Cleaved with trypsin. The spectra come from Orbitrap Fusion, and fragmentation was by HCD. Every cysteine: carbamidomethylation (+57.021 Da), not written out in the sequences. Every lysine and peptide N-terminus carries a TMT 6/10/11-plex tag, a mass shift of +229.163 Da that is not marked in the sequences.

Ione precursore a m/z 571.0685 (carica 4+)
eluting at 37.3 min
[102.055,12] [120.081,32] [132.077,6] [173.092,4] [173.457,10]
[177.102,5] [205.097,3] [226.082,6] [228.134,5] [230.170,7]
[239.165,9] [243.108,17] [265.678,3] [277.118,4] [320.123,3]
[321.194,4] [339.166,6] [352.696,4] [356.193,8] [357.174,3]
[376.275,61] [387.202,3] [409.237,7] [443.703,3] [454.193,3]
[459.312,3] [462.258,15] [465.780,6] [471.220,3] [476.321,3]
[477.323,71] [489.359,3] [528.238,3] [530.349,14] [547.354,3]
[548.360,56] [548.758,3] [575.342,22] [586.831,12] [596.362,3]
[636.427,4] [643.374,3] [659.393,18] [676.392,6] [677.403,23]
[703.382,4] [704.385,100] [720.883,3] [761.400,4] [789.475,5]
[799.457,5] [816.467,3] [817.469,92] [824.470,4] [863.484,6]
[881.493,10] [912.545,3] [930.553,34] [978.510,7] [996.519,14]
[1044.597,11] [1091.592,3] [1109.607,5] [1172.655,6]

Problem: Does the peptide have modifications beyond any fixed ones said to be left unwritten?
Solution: No, none.

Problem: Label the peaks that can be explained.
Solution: imm(E) (102.06); imm(F) (120.08); int. AT (173.09); int. GF-28 (177.10); int. GF (205.10); int. LN (228.13); cleaved tag (230.17); y2^2 (239.17); int. NQ (243.11); y3-18^2 (265.68); int. FE (277.12); int. DGF (320.12); int. LNQ (356.19); int. QLD (357.17); y1 (376.28); y2-18 (459.31); b2 (462.26); int. NQLD (471.22); y2 (477.32); y3-18 (530.35); y3 (548.36); b3 (575.34); y4-18 (659.39); a4 (676.39); y4 (677.40); b4 (704.39); a5 (789.48); b5-18 (799.46); b5 (817.47); y5 (824.47); y6-18 (863.48); y6 (881.49); b6-18 (912.55); b6 (930.55); y7-18 (978.51); y7 (996.52); b7 (1044.60); y8-18 (1091.59); y8 (1109.61); b8 (1172.66)

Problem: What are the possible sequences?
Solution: TMLELLNQLDGFEATK - 0.99

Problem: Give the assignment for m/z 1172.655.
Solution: m/z 1172.655 is b8: the first 8 residues (TMLELLNQ), charge 1+.

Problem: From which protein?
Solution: 26S proteasome regulatory subunit 8 (PSMC5, P62195), residues 272 to 287.

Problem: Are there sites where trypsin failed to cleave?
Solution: None were missed.

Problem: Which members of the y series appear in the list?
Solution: y1, y2, y3, y4, y5, y6, y7 and y8.